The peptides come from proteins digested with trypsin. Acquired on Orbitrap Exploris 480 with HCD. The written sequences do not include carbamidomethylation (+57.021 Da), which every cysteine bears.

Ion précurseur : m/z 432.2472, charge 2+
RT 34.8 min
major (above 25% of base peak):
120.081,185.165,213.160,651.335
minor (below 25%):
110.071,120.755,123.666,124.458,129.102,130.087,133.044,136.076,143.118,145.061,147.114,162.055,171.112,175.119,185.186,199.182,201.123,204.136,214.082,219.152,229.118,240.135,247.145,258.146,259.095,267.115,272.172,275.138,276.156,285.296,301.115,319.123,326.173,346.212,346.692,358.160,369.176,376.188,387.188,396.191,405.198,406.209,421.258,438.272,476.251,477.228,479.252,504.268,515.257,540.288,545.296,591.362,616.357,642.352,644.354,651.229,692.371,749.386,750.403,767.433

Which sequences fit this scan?
  LVFVEEK (confidence 0.95)
  LVFLDEK (confidence 0.05)
More than one sequence is compatible with the scan.

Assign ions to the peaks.
120.081: imm F | 129.102: y1-H2O | 130.087: y1-NH3 | 147.114: y1 | 185.165: a2 | 201.123: internal-VE-CO | 213.160: b2 | 229.118: internal-VE | 247.145: internal-VF | 258.146: y2-H2O | 259.095: internal-EE | 276.156: y2 | 326.173: y5^2 | 346.212: internal-VFV | 358.160: internal-VEE | 376.188: internal-FVE | 387.188: y3-H2O | 405.198: y3 | 504.268: y4 | 651.335: y5 | 750.403: y6

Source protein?
Sentrin-specific protease 8 (Senp8, Q9D2Z4), residues 147 to 153.

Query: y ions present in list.
y1, y2, y3, y4, y5 and y6.

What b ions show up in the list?
b2.

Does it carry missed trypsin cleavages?
Count: 0.